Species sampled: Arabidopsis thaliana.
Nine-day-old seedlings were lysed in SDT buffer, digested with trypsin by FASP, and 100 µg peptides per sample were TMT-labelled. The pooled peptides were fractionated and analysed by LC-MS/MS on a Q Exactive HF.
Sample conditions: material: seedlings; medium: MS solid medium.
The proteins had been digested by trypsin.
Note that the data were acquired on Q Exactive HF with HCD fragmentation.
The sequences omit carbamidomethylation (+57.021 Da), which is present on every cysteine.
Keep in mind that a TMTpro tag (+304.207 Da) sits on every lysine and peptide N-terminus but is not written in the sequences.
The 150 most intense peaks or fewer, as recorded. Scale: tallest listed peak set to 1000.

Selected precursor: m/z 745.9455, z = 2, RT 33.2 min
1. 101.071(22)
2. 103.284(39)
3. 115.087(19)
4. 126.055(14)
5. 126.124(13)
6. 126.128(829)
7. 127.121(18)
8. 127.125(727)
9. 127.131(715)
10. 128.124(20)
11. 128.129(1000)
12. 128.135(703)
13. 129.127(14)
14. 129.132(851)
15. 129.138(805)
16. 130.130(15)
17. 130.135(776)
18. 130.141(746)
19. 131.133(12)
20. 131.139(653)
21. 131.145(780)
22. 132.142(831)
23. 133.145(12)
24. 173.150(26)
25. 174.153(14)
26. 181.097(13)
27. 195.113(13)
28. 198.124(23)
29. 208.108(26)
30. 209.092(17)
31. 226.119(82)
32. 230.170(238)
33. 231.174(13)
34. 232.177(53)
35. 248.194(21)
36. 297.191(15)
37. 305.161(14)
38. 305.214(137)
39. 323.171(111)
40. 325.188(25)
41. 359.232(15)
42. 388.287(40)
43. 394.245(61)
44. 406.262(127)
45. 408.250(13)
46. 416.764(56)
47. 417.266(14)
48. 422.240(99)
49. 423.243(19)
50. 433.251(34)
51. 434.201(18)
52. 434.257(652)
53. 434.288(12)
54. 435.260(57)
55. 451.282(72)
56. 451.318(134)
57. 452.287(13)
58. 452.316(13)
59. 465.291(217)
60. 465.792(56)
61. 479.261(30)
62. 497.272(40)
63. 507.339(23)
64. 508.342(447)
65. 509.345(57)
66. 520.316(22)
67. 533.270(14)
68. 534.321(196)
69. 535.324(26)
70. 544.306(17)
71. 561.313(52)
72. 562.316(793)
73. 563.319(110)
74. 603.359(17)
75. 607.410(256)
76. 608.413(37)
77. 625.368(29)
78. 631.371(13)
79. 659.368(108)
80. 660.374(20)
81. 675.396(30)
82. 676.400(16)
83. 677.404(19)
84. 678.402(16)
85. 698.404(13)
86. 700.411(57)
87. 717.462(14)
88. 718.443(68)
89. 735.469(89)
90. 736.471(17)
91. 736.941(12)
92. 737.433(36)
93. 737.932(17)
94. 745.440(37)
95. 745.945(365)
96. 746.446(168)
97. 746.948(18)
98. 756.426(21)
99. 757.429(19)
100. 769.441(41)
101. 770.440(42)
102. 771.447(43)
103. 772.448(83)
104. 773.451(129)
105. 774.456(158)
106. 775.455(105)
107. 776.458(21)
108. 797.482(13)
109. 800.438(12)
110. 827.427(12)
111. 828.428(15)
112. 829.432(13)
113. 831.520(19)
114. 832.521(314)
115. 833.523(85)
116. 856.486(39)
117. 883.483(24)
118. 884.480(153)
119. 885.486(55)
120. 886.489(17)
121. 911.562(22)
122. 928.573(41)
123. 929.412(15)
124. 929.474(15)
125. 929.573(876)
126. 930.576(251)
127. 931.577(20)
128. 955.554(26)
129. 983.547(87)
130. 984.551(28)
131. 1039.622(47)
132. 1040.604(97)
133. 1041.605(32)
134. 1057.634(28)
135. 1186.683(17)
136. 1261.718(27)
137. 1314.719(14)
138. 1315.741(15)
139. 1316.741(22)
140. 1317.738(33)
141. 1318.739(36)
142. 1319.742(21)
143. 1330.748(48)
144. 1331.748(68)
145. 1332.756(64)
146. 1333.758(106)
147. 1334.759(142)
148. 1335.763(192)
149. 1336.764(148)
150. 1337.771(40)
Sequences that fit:
#1 EQPPQVGK | secure, 99%
Calculated mass: 1489.8750 Da
Precursor error: +1.0 ppm
Bonds covered: 7 of 7
Neutral mass: 1489.876 Da
Fragment annotation: y1 +K at 451.318 | y2 +G at 508.342 | y3 +V at 607.410 | y4 +Q at 735.469 | y5 +P at 832.521 | y5²⁺ at 416.764 | y6 +P at 929.573 | y6²⁺ at 465.291 | y7 +Q at 1057.634 | b1 +E at 434.257 | b2 +Q at 562.316 | b3 +P at 659.368 | b4 +P at 756.426 | b5 +Q at 884.480 | b6 +V at 983.547 | y4-H2O at 717.462 | y4-NH3 at 718.443 | y5-NH3²⁺ at 408.250 | y7-NH3 at 1040.604 | b2-H2O at 544.306 | a1 at 406.262 | a2 at 534.321 | a3 at 631.371 | a5 at 856.486 | a6 at 955.554 | precursor-H2O²⁺ at 736.941 | precursor-NH3²⁺ at 737.433 | precursor²⁺ at 745.945 | internal PP at 195.113 | internal QP-CO at 198.124 | internal QP at 226.119 | internal QPP at 323.171 | internal PQV at 325.188 | internal PPQV at 422.240 | internal PPQVG at 479.261 | imm Q at 101.071 | whole tag at 305.214 | tag reporter at 126.124 | tag reporter at 126.128 | tag reporter at 127.121 | tag reporter at 127.125 | tag reporter at 127.131 | tag reporter at 128.124 | tag reporter at 128.129 | tag reporter at 128.135 | tag reporter at 129.127 | tag reporter at 129.132 | tag reporter at 129.138 | tag reporter at 130.130 | tag reporter at 130.135 | tag reporter at 130.141 | tag reporter at 131.133 | tag reporter at 131.139 | tag reporter at 131.145 | tag reporter at 132.142 | tag reporter at 133.145 | y5²⁺ isotope at 417.266 | internal PPQV isotope at 423.243 | b1 isotope at 435.260 | y6²⁺ isotope at 465.792 | y2 isotope at 509.345 | a2 isotope at 535.324 | b2 isotope at 563.319 | y3 isotope at 608.413 | b3 isotope at 660.374 | y4 isotope at 736.471 | precursor-NH3²⁺ isotope at 737.932 | precursor²⁺ isotope at 746.446 | precursor²⁺ 2nd isotope at 746.948 | b4 isotope at 757.429 | y5 isotope at 833.523 | b5 isotope at 885.486 | b5 2nd isotope at 886.489 | y6 isotope at 930.576 | y6 2nd isotope at 931.577 | b6 isotope at 984.551 | y7-NH3 isotope at 1041.605